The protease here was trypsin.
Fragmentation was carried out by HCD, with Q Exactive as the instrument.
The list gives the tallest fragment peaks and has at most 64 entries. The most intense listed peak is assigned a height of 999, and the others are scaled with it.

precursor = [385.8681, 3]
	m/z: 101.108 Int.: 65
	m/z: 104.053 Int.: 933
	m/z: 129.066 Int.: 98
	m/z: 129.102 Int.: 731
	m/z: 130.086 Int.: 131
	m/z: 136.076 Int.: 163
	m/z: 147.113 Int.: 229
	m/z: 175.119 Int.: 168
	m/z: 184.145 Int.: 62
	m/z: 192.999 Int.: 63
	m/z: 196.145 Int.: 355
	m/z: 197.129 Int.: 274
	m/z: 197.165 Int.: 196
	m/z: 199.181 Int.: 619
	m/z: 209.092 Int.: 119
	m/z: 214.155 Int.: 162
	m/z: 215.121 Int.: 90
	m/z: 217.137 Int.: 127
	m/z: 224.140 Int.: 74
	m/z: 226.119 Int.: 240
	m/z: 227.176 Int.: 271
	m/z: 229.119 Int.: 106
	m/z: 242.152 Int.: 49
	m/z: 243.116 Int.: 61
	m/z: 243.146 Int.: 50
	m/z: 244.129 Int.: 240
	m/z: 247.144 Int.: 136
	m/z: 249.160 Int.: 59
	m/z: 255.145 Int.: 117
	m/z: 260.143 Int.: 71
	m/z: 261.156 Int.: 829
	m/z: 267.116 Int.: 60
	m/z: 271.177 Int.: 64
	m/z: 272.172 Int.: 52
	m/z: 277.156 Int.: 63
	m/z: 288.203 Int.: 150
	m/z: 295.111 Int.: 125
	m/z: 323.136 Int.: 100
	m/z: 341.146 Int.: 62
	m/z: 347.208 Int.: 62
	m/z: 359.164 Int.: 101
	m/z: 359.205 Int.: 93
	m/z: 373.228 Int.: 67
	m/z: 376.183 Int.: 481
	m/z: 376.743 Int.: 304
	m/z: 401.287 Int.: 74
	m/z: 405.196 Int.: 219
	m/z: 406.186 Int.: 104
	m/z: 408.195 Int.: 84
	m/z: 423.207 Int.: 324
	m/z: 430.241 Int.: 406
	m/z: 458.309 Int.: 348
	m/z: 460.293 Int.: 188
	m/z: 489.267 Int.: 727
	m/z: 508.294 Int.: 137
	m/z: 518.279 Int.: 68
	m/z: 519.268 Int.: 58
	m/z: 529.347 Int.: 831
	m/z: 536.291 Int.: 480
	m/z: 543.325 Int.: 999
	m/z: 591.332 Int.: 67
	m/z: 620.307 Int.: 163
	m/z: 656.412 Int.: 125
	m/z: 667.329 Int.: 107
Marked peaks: 147.113: y1 +K, 261.156: y2 +N, 376.183: y3 +D, 489.267: y4 +L, 620.307: y5 +M, 260.143: b2 +KM, 423.207: b3 +Y, 536.291: b4 +L, 667.329: b5 +M, 129.102: y1-H2O, 130.086: y1-NH3, 243.146: y2-H2O, 244.129: y2-NH3, 243.116: b2-NH3, 405.196: b3-H2O, 518.279: b4-H2O, 519.268: b4-NH3, 101.108: a1, 508.294: a4, 408.195: int(MYL), 104.053: imm(M), 136.076: imm(Y)
First choice: KMYLMLDNK (99%)
Molecular formula: C51H86N12O14S2
Mass error: -0.3 ppm
Backbone bonds with an ion: 7 of 8
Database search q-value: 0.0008
Taxon: Homo sapiens
Observed mass: 1154.582 Da
Probable second peptide in the scan: LLLASPR [z=2] - 175.119: y1, 227.176: b2, 272.172: y2, 359.205: y3, 430.241: y4, 543.325: y5, 656.412: y6